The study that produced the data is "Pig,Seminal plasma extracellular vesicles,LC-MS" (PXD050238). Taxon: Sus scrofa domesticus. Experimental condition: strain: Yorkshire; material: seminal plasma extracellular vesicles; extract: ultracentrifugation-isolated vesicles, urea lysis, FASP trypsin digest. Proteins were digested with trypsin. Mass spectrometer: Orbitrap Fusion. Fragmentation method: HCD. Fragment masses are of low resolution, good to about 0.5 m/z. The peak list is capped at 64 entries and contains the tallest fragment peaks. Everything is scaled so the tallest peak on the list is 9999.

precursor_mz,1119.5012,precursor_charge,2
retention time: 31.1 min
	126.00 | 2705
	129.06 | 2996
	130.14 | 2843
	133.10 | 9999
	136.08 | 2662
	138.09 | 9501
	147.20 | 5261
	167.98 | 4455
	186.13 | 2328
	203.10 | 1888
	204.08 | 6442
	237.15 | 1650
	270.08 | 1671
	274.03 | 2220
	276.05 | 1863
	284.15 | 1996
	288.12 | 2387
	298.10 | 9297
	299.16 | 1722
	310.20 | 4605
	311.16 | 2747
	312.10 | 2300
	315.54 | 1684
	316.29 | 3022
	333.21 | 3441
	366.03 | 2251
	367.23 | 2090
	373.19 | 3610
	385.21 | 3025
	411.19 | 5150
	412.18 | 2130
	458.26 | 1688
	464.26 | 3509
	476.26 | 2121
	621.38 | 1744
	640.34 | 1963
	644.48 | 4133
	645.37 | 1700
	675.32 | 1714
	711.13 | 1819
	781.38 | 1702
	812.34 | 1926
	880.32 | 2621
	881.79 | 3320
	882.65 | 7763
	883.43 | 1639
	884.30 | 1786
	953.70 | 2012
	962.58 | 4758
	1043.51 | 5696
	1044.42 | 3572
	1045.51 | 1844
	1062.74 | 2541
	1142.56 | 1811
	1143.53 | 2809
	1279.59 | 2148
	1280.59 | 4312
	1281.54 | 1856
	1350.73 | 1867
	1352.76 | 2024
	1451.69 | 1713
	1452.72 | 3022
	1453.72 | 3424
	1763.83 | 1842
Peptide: DSIC(+57.02)PDVTAHVC(+57.02)ATNGETYK - high
Mods: carbamidomethylation on C4 and carbamidomethylation on C12 | Theoretical neutral mass: 2236.9729 Da | Precursor error: +6.7 ppm | Backbone bonds with an ion: 13 of 19 | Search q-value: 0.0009 | Observed mass: 2236.988 Da | Order taken from the database: D1-S2, P5-V7, T14-E17
Annotated peaks: 298.10 b3-H2O; 1043.51 y9; 147.20 y1; 411.19 y3; 310.20 y2; 1044.42 y9 M+1; 881.79 y16^2+; 316.29 b3; 136.08 Y immonium; 288.12 a3; 186.13 b2-NH3; 1279.59 y11; 476.26 b4; 640.34 y11^2+; 812.34 y7; 203.10 b2; 1350.73 y12; 1142.56 y10; 1451.69 y13; 458.26 b4-H2O; 883.43 y8